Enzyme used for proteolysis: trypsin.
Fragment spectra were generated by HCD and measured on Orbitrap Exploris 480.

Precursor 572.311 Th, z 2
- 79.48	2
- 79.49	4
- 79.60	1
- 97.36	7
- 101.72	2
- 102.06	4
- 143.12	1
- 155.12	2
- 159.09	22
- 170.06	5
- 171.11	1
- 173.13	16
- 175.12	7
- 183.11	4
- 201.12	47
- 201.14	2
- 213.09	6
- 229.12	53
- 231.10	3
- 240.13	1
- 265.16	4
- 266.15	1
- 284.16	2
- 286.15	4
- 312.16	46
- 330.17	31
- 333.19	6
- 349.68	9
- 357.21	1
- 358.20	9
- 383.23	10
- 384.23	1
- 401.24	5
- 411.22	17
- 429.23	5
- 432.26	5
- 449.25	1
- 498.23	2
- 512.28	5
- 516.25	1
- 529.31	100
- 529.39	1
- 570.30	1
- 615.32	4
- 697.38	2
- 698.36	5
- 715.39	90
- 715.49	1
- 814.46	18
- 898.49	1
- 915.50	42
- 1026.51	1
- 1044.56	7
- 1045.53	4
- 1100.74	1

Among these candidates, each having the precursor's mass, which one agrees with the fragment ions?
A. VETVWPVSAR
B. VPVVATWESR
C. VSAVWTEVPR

Option: A; peptide: VETVWPVSAR. b and y ions matched to peaks: 13 for A, 2 for B and 3 for C.

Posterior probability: 0.99
Identified fragments: 529.31: y5, 715.39: y6, 229.12: b2, 201.12: a2, 312.16: b3-H2O, 915.50: y8, 330.17: b3, 159.09: imm W, 814.46: y7, 411.22: b4-H2O, 358.20: y6²⁺, 349.68: y6-NH3²⁺, 175.12: y1, 213.09: int(ET-H2O), 333.19: y3, 432.26: y4, 429.23: b4, 698.36: y6-NH3, 512.28: y5-NH3, 401.24: a4, 286.15: int(VW), 265.16: y5²⁺, 102.06: imm E, 615.32: b5, 231.10: int(ET), 697.38: y6-H2O, 284.16: int(PVS), 516.25: int(ETVW), 266.15: int(PVS-H2O), 449.25: y8-H2O²⁺